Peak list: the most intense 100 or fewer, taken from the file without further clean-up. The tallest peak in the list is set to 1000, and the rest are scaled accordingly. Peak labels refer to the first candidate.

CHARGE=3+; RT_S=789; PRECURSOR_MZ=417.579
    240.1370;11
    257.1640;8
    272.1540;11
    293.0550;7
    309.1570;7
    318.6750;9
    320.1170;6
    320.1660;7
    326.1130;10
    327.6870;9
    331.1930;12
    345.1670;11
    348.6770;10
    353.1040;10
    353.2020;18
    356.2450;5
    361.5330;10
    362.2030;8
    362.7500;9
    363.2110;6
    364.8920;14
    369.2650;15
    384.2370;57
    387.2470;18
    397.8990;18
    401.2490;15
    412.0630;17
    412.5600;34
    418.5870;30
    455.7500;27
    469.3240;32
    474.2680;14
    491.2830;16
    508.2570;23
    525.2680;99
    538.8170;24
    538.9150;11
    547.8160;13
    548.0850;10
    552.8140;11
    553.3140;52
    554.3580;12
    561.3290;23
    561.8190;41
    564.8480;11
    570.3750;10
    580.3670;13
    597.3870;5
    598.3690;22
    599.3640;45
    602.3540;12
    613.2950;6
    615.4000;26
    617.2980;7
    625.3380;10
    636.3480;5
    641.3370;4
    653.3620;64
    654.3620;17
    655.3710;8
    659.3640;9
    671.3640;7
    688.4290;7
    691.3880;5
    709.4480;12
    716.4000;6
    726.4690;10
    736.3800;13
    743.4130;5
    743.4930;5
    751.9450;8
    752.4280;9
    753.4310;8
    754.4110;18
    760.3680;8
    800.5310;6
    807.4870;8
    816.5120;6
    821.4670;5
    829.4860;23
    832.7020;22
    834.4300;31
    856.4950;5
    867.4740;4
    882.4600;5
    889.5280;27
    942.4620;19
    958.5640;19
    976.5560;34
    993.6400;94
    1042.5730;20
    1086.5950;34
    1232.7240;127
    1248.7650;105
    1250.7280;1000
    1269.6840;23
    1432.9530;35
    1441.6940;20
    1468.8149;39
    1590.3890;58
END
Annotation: 362.20 (y3), 525.27 (y4), 653.36 (y5), 754.41 (y6), 547.82 (y9 2+), 384.24 (b3), 598.37 (b5), 726.47 (b6), 889.53 (b7), 976.56 (b8), 552.81 (b9 2+), 257.16 (y2-H2O), 318.68 (y5-NH3 2+), 356.25 (a3), 570.38 (a5), 1250.73 (prec), 654.36 (y5 13C), 655.37 (y5 13C2)
Interpretation: RLNLTKYSQK
Match confidence: confident, 99%
Other possibilities: -
Modified residues: none
Elemental formula: C55H95N17O16
Explained intensity: 48%
Bond coverage: 8 of 9
Species: Homo sapiens

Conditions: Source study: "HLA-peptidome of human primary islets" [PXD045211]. The sample originates from Homo sapiens. The study asks how interferon-alpha changes the HLA class I peptide repertoire presented by pancreatic beta cells, relevant to type 1 diabetes. This dataset holds the validation arm: HLA-I-bound peptides eluted from untreated primary human islet preparations from two non-diabetic donors, each injected twice. Sample details: material: pancreatic islets; clinical group: non-diabetic donor; treatment: none (untreated); extract: HLA class I-bound peptides (W6/32 immunoprecipitation). Take into account that no protease digestion was applied to these peptides. Recorded on timsTOF SCP.